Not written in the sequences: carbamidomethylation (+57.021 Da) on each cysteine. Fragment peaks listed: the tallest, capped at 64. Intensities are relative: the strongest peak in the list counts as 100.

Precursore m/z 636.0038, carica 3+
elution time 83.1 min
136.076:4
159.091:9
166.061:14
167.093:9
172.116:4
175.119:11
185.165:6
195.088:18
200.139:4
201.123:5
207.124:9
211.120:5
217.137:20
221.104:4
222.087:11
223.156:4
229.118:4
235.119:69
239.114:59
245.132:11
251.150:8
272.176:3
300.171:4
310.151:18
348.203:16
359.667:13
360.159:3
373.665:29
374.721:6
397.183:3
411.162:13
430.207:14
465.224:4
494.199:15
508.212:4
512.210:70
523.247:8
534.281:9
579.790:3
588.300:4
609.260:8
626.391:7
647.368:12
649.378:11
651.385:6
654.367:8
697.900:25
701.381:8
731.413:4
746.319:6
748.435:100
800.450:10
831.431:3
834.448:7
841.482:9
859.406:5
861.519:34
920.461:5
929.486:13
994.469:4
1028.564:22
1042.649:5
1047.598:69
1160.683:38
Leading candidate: THASDPHLWLPYVTVR[+14.0157] (confidence 0.35)
Peak identities:
mz,ion
136.076,imm. Y
159.091,imm. W
201.123,int(VT)
207.124,int(PH-CO)
211.120,a2
221.104,b2-H2O
223.156,int(HL-CO)
235.119,int(PH)
239.114,b2
251.150,int(HL)
272.176,int(LW-CO)
300.171,int(LW)
310.151,b3
348.203,int(PHL)
373.665,b7²⁺
374.721,y6²⁺
397.183,b4
411.162,int(HASD)
430.207,b8²⁺
494.199,b5-H2O
512.210,b5
523.247,b9²⁺
534.281,int(PHLW)
579.790,b10²⁺
609.260,b6
647.368,int(PHLWL)
649.378,y10²⁺
651.385,y5
697.900,y11²⁺
731.413,y6-NH3
746.319,b7
748.435,y6
834.448,y14²⁺
859.406,b8
861.519,y7
1047.598,y8
1160.683,y9

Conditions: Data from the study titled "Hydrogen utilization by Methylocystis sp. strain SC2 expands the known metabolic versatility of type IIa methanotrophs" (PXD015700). In terms of species, the sample is from Methylocystis hydrogenophila. Conditions of this sample: strain: SC2; material: cells. Proteins were cut into peptides with trypsin. MS/MS acquired on Q Exactive.